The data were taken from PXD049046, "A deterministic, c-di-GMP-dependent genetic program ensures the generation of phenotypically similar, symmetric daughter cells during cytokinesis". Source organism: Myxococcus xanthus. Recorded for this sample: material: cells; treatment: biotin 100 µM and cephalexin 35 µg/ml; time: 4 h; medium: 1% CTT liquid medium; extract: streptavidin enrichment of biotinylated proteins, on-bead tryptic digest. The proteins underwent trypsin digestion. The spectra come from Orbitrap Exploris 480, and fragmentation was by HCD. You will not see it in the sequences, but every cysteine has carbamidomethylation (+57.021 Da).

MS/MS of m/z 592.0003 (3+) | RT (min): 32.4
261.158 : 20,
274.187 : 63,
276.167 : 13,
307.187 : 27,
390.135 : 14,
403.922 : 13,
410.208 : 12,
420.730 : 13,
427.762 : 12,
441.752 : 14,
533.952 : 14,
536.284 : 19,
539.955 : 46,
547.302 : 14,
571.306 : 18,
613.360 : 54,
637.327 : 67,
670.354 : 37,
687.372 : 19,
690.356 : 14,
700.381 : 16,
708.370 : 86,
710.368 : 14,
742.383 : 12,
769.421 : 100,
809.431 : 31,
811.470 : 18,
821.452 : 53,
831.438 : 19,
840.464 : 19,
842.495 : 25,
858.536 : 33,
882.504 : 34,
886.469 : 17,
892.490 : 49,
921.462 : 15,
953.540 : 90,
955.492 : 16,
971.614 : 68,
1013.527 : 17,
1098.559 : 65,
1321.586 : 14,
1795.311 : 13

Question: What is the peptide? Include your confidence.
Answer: LLRN(deam)GDVIAIATFDVR 0.90

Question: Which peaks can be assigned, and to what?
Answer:
  274.187 y2
  441.752 b8++
  536.284 y4
  637.327 y5
  670.354 b6
  690.356 y6-H2O
  708.370 y6
  742.383 b14-NH3++
  769.421 b7
  821.452 y7
  882.504 b8
  892.490 y8
  953.540 b9

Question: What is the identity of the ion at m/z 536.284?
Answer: At m/z 536.284: y4, corresponding to the last 4 residues (FDVR), charge 1+.

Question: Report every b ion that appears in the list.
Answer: b6, b7, b8 and b9.

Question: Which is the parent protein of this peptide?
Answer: FHA domain-containing protein (HNV28_25060, A0A7Y4ILN4), residues 84 to 99 (shared; other genes: 1).